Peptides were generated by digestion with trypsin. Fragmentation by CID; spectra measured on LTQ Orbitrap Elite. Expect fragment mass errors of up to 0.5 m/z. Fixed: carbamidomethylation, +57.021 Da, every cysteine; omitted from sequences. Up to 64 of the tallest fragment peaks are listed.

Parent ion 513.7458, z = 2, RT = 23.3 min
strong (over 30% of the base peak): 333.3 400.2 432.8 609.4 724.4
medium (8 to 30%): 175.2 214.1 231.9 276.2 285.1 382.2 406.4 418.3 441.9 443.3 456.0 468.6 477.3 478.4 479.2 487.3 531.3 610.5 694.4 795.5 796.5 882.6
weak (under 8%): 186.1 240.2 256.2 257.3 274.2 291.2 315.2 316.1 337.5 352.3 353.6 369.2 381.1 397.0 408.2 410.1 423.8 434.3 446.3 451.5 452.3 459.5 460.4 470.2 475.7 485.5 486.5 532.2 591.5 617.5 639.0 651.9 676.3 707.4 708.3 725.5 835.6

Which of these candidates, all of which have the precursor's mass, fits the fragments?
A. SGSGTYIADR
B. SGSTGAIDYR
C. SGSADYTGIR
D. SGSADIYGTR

D
b and y ions that find a matching peak: 7 for A, 8 for B, 10 for C and 13 for D.

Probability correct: 0.99
Peak assignments:
175.2 y1
214.1 b3-H2O
276.2 y2
285.1 b4-H2O
315.2 y3-H2O
333.3 y3
400.2 b5-H2O
418.3 b5
432.8 y8-H2O++
441.9 y8++
478.4 y4-H2O
479.2 y4-NH3
531.3 b6
532.2 b6 13C
609.4 y5
610.5 y5 13C
676.3 b7-H2O
694.4 b7
707.4 y6-NH3
724.4 y6
725.5 y6 13C
795.5 y7
796.5 y7 13C
882.6 y8